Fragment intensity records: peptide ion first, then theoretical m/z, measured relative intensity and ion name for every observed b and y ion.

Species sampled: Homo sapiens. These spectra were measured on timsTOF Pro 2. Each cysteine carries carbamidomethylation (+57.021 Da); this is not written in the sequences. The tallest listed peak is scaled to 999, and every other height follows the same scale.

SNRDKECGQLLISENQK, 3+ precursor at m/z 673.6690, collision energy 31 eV
[
389.21 ... 425 <y3>
445.69 ... 771 <b7 2+>
473.21 ... 521 <b4>
518.26 ... 516 <y4>
538.23 ... 516 <b9 2+>
594.77 ... 664 <b10 2+>
605.29 ... 670 <y5>
651.32 ... 473 <b11 2+>
707.86 ... 755 <b12 2+>
718.37 ... 489 <y6>
730.35 ... 399 <b6>
751.38 ... 558 <b13 2+>
815.90 ... 319 <b14 2+>
831.41 ... 484 <y14 2+>
831.46 ... 723 <y7>
936.95 ... 999 <b16 2+>
944.54 ... 351 <y8>
947.40 ... 255 <b8>
1072.60 ... 271 <y9>
1188.54 ... 372 <b10>
]

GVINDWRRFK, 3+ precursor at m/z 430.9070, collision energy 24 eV
[
396.74 ... 622 <y5 2+>
450.28 ... 418 <y3>
511.27 ... 571 <y7 2+>
567.81 ... 999 <y8 2+>
792.46 ... 296 <y5>
]

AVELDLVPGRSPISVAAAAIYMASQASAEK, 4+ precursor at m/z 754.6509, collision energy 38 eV
[
434.22 ... 581 <y4>
641.35 ... 837 <b6>
720.35 ... 558 <y7>
740.42 ... 651 <b7>
791.39 ... 906 <y8>
791.40 ... 775 <y16 2+>
838.47 ... 697 <b17 2+>
909.51 ... 999 <b19 2+>
922.43 ... 449 <y9>
1085.49 ... 635 <y10>
1198.58 ... 604 <y11>
1411.69 ... 480 <y14>
]

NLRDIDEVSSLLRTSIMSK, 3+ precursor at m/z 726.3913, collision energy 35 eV
[
234.14 ... 487 <y2>
239.64 ... 37 <y4 2+>
365.19 ... 375 <y3>
384.24 ... 457 <b3>
428.71 ... 431 <b7 2+>
468.27 ... 186 <y8 2+>
478.25 ... 535 <b8 2+>
478.27 ... 275 <y4>
499.26 ... 342 <b4>
521.76 ... 320 <b9 2+>
565.30 ... 260 <y5>
568.33 ... 330 <y10 2+>
611.84 ... 338 <y11 2+>
612.35 ... 743 <b5>
661.38 ... 446 <y12 2+>
666.35 ... 483 <y6>
725.90 ... 382 <y13 2+>
727.37 ... 535 <b6>
756.41 ... 141 <b13 2+>
783.41 ... 527 <y14 2+>
806.94 ... 223 <b14 2+>
822.45 ... 279 <y7>
839.96 ... 535 <y15 2+>
850.45 ... 416 <b15 2+>
856.42 ... 880 <b7>
897.47 ... 423 <y16 2+>
906.99 ... 713 <b16 2+>
935.53 ... 223 <y8>
955.48 ... 520 <b8>
972.51 ... 999 <b17 2+>
975.52 ... 286 <y17 2+>
1016.03 ... 746 <b18 2+>
1042.52 ... 104 <b9>
1048.62 ... 249 <y9>
1129.55 ... 256 <b10>
1135.65 ... 323 <y10>
1222.68 ... 219 <y11>
1242.63 ... 498 <b11>
1355.72 ... 156 <b12>
]

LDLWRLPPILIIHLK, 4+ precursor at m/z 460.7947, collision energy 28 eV
[
397.26 ... 623 <y3>
510.34 ... 973 <y4>
684.38 ... 726 <b5>
797.47 ... 999 <b6>
946.64 ... 688 <y8>
]

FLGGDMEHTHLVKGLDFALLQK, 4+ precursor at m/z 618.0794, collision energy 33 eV
[
261.16 ... 734 <b2>
275.17 ... 391 <y2>
388.26 ... 584 <y3>
501.34 ... 692 <y4>
566.84 ... 668 <y10 2+>
572.38 ... 523 <y5>
616.37 ... 415 <y11 2+>
672.92 ... 999 <y12 2+>
719.45 ... 572 <y6>
791.97 ... 734 <y14 2+>
834.47 ... 981 <y7>
860.50 ... 644 <y15 2+>
925.02 ... 837 <y16 2+>
947.56 ... 518 <y8>
984.99 ... 686 <b18 2+>
990.54 ... 813 <y17 2+>
1004.58 ... 656 <y9>
1048.05 ... 475 <y18 2+>
1105.08 ... 481 <y20 2+>
1132.67 ... 313 <y10>
1344.82 ... 180 <y12>
]

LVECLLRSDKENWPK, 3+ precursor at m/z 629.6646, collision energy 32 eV
[
213.16 ... 228 <b2>
244.17 ... 320 <y2>
342.20 ... 164 <b3>
401.22 ... 214 <y6 2+>
430.24 ... 214 <y3>
544.29 ... 275 <y4>
580.30 ... 363 <y9 2+>
636.84 ... 214 <y10 2+>
672.35 ... 218 <b11 2+>
673.33 ... 135 <y5>
693.38 ... 437 <y11 2+>
728.40 ... 171 <b6>
729.37 ... 228 <b12 2+>
773.40 ... 254 <y12 2+>
801.43 ... 161 <y6>
822.41 ... 225 <b13 2+>
837.92 ... 999 <y13 2+>
870.94 ... 363 <b14 2+>
884.50 ... 199 <b7>
887.45 ... 320 <y14 2+>
1003.48 ... 142 <y8>
]

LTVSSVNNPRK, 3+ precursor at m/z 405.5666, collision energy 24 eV
[
364.21 ... 734 <y6 2+>
400.27 ... 530 <y3>
451.25 ... 999 <y8 2+>
500.78 ... 507 <y9 2+>
514.31 ... 772 <y4>
551.30 ... 795 <y10 2+>
628.35 ... 613 <y5>
727.42 ... 704 <y6>
814.45 ... 598 <y7>
815.43 ... 719 <b8>
901.48 ... 560 <y8>
]